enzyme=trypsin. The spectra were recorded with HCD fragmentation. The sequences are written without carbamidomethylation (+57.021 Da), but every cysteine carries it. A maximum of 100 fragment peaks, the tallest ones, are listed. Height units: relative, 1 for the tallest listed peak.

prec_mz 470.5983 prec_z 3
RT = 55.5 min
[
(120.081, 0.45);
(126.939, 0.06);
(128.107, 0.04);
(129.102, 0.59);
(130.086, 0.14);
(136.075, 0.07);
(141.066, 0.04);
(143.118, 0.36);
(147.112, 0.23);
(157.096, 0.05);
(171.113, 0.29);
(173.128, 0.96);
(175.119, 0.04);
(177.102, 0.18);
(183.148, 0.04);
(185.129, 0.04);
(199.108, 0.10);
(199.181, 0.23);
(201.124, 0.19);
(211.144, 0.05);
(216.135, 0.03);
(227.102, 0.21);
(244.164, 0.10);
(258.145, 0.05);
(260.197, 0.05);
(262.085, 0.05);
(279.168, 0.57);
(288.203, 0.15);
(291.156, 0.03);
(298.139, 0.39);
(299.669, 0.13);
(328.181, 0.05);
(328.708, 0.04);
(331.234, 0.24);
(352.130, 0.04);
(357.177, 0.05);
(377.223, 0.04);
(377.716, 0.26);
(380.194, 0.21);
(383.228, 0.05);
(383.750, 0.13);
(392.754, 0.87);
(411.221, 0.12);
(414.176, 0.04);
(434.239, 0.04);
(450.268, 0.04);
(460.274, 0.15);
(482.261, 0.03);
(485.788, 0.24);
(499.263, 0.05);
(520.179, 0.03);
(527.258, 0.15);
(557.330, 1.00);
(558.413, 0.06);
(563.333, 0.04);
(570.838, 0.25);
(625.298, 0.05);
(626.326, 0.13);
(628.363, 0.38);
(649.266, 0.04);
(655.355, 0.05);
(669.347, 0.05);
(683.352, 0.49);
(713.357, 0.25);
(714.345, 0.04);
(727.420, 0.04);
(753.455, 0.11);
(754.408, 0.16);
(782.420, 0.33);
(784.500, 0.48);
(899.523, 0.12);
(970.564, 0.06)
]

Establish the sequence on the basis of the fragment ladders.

The precursor m/z of 470.5983 at charge 3+ translates to a neutral mass of 1408.773 Da.

y ladder, read from the C-terminal end, beginning with water plus a proton (19.018):
y1 147.112: +128.094 = K
y2 260.197: +113.085 = L/I
y3 331.234: +71.037 = A
y4 460.274: +129.040 = E
y5 557.330: +97.056 = P
y6 628.363: +71.033 = A
MH+ - last y ion: 781.42 = an open gap

The b ladder begins at 1.007 (a proton) and is read from the N-terminus:
b? 380.194: +379.187 = an open gap
b? 527.258: +147.064 = F
b? 626.326: +99.068 = V
b? 683.352: +57.026 = G
b? 782.420: +99.068 = V

Together the steps give <gap 379.187>FVGVAPEALK, with each open stretch written as its mass. L = Leu or Ile.

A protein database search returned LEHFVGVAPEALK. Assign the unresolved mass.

Gap 379.187 -> LEH (379.186)
Calculated mass 1408.771 Da; observed 1408.773 Da.

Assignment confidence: near certain
Fragment assignments:
120.08: F immonium
129.10: y1-18
130.09: y1-17
147.11: y1
260.20: y2
279.17: y5^2
298.14: internal APE
331.23: y3
380.19: b3
411.22: internal PEAL
414.18: internal EHF
460.27: y4
499.26: a4
527.26: b4
557.33: y5
626.33: b5
628.36: y6
655.36: a6
683.35: b6
782.42: b7